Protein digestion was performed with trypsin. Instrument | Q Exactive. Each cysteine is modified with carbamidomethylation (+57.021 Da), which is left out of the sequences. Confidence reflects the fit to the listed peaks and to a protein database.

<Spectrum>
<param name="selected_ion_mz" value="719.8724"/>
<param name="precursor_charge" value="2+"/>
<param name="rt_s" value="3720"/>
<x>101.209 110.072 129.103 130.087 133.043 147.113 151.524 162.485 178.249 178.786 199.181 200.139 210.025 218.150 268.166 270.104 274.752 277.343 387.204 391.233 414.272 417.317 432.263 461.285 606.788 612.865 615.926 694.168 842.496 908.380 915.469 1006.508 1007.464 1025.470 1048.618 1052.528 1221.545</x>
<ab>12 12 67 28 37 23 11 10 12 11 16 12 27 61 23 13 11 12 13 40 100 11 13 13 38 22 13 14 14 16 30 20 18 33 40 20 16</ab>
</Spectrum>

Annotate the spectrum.
mz,ion
147.113,y1
218.150,y2
414.272,y4
915.469,y9
1052.528,y10
606.788,y11 2+
387.204,b3
1025.470,b9
129.103,y1-H2O
130.087,y1-NH3
200.139,y2-H2O
908.380,b8-H2O
1007.464,b9-H2O
199.181,a2
268.166,int(PVA)
110.072,immonium H
133.043,immonium C(cam)

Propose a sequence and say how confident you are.
ILCHN(+0.98)GETVPVAK, fairly high, 85%

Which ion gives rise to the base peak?
m/z 414.272 is due to y4, that is, the last 4 residues (PVAK), charge 1+.

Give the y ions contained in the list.
y1, y2, y4, y9, y10 and y11.

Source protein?
Putative dihydrolipoamide acetyltransferase (C4B63_58g142, A0A2V2UZU4, Trypanosoma cruzi), residues 69 to 81; number of other genes with the same peptide: 2.